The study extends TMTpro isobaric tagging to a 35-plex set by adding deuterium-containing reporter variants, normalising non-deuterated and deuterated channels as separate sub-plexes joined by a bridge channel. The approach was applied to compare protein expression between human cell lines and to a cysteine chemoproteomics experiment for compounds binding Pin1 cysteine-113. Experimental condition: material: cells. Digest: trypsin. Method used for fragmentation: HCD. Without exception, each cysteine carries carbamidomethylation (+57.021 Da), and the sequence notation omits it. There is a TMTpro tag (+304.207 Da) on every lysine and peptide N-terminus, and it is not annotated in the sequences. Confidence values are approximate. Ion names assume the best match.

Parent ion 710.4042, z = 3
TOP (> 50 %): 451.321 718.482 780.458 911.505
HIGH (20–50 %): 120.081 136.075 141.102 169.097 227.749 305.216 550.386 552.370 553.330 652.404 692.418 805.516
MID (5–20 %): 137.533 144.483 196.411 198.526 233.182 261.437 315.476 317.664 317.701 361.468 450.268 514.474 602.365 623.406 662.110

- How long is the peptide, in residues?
  Number of residues: 14.

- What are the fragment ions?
  451.321: y1 +K
550.386: y2 +V
718.482: y4 +PA
805.516: y5 +S
553.330: b2 +FT
652.404: b3 +V
780.458: b4 +Q
911.505: b5 +M
141.102: internal PA-CO
169.097: internal PA
120.081: immonium F
305.216: tag ion

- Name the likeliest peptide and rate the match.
  - FTVQMPTSQSPAVK, probability 0.99

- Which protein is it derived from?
  Transcription initiation factor TFIID subunit 9 (TAF9, Q16594), residues 187 to 200.

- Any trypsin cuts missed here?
  None present.

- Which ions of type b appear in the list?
  b2, b3, b4 and b5.

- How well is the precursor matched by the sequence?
  A theoretical m/z of 710.4022 puts the error at +2.8 ppm.